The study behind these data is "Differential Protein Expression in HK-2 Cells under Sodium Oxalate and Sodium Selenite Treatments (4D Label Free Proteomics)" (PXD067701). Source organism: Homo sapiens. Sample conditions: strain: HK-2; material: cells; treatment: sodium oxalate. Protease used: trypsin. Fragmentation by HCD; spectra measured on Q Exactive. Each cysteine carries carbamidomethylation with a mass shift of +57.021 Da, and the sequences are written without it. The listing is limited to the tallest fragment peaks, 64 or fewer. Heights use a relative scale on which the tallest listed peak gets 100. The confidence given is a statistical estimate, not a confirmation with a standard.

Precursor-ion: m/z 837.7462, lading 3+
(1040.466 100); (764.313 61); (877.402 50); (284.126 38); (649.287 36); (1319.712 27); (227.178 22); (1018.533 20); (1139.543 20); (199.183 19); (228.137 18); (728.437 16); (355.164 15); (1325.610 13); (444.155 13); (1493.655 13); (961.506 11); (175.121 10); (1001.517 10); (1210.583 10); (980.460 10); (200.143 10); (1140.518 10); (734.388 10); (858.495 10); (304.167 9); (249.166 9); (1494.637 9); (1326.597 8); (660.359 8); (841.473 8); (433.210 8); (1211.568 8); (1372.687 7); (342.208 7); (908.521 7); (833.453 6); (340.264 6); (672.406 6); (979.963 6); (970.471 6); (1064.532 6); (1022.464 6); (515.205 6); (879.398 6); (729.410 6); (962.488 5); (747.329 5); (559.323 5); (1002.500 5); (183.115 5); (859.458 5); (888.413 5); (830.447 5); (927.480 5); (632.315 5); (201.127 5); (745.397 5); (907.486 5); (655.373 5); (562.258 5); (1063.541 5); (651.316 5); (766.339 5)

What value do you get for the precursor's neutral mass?
The expression (m/z − 1.00728) × 3 evaluates to 2510.217 Da.

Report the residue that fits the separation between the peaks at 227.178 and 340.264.
Measured gap 113.086 versus residue mass 113.084: a match to leucine or isoleucine (L/I).

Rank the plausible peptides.
ILLFNAWCPADAVYLDSEEER 0.99

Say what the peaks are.
1040.466 y8 | 764.313 y6 | 877.402 y7 | 284.126 internal PAD | 649.287 y5 | 227.178 b2 | 1018.533 b8 | 1139.543 y9 | 199.183 a2 | 355.164 internal PADA | 1325.610 y11 | 175.121 y1 | 1001.517 b8-17 | 1210.583 y10 | 858.495 b7 | 304.167 y2 | 841.473 b7-17 | 433.210 y3 | 1372.687 b12 | 340.264 b3 | 672.406 b6 | 1022.464 y8-18 | 562.258 y4